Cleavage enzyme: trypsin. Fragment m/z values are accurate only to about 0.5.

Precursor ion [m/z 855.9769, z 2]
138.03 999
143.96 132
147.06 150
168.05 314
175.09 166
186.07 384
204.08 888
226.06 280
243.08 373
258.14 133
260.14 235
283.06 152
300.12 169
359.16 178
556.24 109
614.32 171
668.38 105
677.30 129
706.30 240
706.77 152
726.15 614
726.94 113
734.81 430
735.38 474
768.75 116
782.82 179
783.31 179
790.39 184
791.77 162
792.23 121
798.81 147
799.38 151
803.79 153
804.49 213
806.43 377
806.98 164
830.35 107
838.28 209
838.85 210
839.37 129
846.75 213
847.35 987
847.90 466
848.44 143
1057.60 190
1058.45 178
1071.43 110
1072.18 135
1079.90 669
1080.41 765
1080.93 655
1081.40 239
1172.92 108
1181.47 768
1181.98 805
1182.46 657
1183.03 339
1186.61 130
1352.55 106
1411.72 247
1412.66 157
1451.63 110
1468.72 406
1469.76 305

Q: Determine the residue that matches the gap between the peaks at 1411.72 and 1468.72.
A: Between the peaks lies a gap of 57.00, matching glycine (G), for which the residue mass is 57.02.

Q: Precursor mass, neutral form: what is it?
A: 1709.939 Da; that is (m/z − 1.00728) times 2.

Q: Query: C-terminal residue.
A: Lysine (K).

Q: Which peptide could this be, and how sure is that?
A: NQGPQESVVRKEVLK - 99%

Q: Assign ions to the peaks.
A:
y1+	147.06
b2-NH3+	226.06
b2+	243.08
y2+	260.14
b3-NH3+	283.06
b3+	300.12
y3+	359.16
y12++	706.30
y13++	735.38
b14++	782.82
y14++	798.81
p-H2O++	847.35
p-NH3++	847.90
y9+	1057.60
y10+	1186.61
b12+	1352.55
y12+	1411.72
y12+ 13C	1412.66
b13+	1451.63
y13+	1468.72
y13+ 13C	1469.76

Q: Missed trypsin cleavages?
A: No cut occurred after R10 and K11, so the count is 2.